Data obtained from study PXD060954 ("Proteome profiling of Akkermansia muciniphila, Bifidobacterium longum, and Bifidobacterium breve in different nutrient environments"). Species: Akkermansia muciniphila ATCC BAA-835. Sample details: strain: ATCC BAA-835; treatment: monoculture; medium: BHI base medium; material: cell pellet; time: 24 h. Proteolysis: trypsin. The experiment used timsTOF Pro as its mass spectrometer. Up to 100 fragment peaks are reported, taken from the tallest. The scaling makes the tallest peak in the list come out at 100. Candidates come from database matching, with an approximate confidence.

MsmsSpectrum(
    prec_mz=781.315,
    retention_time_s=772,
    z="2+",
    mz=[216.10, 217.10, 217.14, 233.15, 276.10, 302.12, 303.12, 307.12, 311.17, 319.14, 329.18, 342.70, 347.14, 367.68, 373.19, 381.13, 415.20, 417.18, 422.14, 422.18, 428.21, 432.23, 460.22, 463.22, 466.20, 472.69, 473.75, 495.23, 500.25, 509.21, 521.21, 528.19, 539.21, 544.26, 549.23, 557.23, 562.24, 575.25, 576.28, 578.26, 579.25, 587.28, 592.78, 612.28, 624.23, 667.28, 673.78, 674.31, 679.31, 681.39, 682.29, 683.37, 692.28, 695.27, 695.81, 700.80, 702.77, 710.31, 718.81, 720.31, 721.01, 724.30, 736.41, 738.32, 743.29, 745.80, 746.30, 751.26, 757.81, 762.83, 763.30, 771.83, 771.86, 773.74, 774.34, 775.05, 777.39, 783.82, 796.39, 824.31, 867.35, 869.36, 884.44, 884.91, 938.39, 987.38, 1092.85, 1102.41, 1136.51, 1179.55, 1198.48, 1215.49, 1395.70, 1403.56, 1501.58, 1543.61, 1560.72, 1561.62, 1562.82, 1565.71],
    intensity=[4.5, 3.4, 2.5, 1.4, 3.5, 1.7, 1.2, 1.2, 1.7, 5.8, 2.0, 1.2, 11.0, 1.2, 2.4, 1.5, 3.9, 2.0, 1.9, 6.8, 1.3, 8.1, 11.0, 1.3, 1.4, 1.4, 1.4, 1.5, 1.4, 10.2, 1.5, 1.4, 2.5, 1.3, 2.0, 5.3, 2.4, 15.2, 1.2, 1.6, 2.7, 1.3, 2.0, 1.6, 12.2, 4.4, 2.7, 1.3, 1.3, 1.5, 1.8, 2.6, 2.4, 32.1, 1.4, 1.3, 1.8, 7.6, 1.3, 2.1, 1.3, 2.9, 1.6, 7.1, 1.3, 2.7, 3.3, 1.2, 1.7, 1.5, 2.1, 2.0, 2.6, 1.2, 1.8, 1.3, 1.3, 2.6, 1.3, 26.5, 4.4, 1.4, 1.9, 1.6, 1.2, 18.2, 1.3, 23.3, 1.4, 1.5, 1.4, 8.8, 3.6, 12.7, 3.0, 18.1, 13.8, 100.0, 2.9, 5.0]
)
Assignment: ASGMLDYEADSSC(+57.02)R
Estimated confidence: 99%
Chemical formula: C61H96N18O26S2 | Monoisotopic mass: 1560.6185 Da | Matched intensity: 68% | Bond coverage: 11 of 13 | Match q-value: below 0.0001 | Measured neutral mass: 1560.615 Da | Residues the ladder does not order: S12-R14
Fragment assignments: b3+ = 216.10, internal-SGM = 276.10, a4+ = 319.14, b4+ = 347.14, internal-GMLD = 417.18, y3+ = 422.18, a5+ = 432.23, b5+ = 460.22, y4+ = 509.21, b6-H2O+ = 557.23, b6+ = 575.25, y5+ = 624.23, y11++ = 673.78, y6+ = 695.27, a7+ = 710.31, b7-H2O+ = 720.31, b7+ = 738.32, y13++ = 745.80, y13++ iso1 = 746.30, y7+ = 824.31, b8+ = 867.35, b9+ = 938.39, y8+ = 987.38, y9+ = 1102.41, y10-NH3+ = 1198.48, y10+ = 1215.49, y12+ = 1403.56, precursor+ = 1561.62